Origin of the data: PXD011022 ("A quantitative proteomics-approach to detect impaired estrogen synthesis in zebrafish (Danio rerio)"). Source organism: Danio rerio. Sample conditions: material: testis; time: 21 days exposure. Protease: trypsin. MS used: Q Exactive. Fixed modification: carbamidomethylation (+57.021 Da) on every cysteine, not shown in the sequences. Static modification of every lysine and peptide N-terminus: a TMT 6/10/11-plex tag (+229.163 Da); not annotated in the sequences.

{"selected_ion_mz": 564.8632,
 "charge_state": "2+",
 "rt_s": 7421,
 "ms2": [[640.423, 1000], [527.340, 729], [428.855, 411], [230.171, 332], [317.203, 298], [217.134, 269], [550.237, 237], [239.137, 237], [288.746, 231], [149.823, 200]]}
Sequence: SPILPFIL
Posterior probability: 0.90
Mods: only the fixed ones
Formula: C54[13C]4H94N9[15N]O12
Theoretical neutral mass: 1127.7157 Da
Error: -3.4 ppm
Intensity explained: 60%
Backbone bonds with an ion: 3 of 7
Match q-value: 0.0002
Neutral mass: 1127.712 Da
Order not fixed by the main ion series: P2-I3, P5-L8
Identified fragments:
mz,ion
640.423,b4
527.340,b3
230.171,whole tag
317.203,b1